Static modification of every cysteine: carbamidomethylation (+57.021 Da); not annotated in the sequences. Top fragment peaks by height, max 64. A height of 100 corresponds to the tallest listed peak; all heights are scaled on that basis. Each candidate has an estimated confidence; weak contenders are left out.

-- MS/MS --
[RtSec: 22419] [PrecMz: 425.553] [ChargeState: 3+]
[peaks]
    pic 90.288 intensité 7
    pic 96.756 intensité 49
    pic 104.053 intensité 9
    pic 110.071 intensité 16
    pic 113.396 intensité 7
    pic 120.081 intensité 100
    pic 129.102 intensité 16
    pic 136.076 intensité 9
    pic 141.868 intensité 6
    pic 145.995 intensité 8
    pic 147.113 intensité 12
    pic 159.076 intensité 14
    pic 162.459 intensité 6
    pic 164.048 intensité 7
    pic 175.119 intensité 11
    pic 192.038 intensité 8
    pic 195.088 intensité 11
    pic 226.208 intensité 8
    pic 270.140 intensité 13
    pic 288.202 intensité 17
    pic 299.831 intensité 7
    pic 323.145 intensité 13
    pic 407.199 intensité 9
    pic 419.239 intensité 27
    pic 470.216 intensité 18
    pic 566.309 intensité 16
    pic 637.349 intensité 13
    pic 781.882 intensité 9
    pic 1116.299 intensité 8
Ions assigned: 175.119 = y1; 288.202 = y2; 419.239 = y3; 566.309 = y4; 637.349 = y5; 195.088 = b2; 323.145 = b3; 470.216 = b4; 104.053 = imm M; 110.071 = imm H; 120.081 = imm F
Putative IDs: {"GHQFPAAFMIR": "99%"}
Modifications: none
Elemental formula: C59H87N17O13S
Monoisotopic mass: 1273.6390 Da
Explained intensity: 56%
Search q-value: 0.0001
Neutral mass: 1273.637 Da
Order not fixed by the main ion series: G1-H2, P5-A6

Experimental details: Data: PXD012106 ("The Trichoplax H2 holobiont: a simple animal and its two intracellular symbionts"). The sample was sourced from Trichoplax sp. H2. Sample conditions: material: whole animals. Enzyme used for proteolysis: trypsin. Acquisition: HCD on Q Exactive.